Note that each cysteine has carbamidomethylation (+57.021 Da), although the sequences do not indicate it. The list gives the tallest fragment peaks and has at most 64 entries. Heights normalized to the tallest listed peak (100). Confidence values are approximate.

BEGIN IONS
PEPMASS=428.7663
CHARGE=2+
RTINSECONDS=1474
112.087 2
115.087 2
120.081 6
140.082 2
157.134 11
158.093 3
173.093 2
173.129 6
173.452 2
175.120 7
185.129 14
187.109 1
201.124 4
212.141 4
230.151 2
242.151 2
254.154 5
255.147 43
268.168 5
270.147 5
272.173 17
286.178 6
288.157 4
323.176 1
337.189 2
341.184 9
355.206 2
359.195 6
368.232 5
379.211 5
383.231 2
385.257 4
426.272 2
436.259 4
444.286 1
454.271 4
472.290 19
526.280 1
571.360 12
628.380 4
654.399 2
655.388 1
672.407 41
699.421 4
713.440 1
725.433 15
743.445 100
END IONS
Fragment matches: 175.120 is y1; 672.407 is y6; 743.445 is y7; 185.129 is b2; 158.093 is y1-NH3; 654.399 is y6-H2O; 655.388 is y6-NH3; 725.433 is y7-H2O; 157.134 is a2; 112.087 is imm(R-NH3)
Possible sequences:
1. LAVGIDIR (moderate)
Precursor neutral mass: 855.518 Da

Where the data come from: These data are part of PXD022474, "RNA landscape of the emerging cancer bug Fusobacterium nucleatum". The analysed material came from Fusobacterium nucleatum subsp. nucleatum ATCC 23726. Sample conditions: strain: ATCC 23726. Digest: trypsin. Tandem mass spectra were obtained on Orbitrap Fusion by means of HCD fragmentation.